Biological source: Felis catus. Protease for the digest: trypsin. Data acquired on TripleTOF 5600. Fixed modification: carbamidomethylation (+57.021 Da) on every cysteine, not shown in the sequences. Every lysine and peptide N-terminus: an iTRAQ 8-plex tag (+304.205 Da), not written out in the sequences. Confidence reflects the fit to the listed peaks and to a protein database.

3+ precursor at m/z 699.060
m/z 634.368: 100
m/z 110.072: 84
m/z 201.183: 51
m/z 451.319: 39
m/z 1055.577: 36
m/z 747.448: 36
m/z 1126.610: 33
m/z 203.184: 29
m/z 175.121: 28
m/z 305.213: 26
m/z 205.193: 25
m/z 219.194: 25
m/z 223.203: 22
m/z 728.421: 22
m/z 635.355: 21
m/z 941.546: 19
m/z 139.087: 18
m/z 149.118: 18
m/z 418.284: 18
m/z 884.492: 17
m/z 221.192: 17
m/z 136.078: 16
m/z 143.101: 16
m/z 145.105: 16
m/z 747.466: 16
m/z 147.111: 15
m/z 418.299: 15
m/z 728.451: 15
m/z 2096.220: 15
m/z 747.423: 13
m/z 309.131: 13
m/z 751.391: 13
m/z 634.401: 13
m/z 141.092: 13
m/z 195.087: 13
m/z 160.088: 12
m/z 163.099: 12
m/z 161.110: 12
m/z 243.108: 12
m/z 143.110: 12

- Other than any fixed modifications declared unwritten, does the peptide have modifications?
  Nope.

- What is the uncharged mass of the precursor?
  2094.158 Da, calculated as (m/z − 1.00728) × 3.

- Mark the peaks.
  y1 +K	451.32
y3 +YN	728.42
b1 +L	418.30
b3 +TD	634.37
b4 +I	747.45
b6 +HG	941.55
b7 +N	1055.58
b8 +A	1126.61
int(HG)	195.09
int(GNA)	243.11
int(HGN)	309.13
immonium H	110.07
immonium Y	136.08
whole tag	305.21

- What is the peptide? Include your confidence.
  LTDIHGNALQYNK (prob. 99%)

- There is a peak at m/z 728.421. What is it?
  It is y3 at m/z 728.421: the last 3 residues (YNK), charge 1+.

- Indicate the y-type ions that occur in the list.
  y1 and y3.

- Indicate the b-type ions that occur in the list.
  b1, b3, b4, b6, b7 and b8.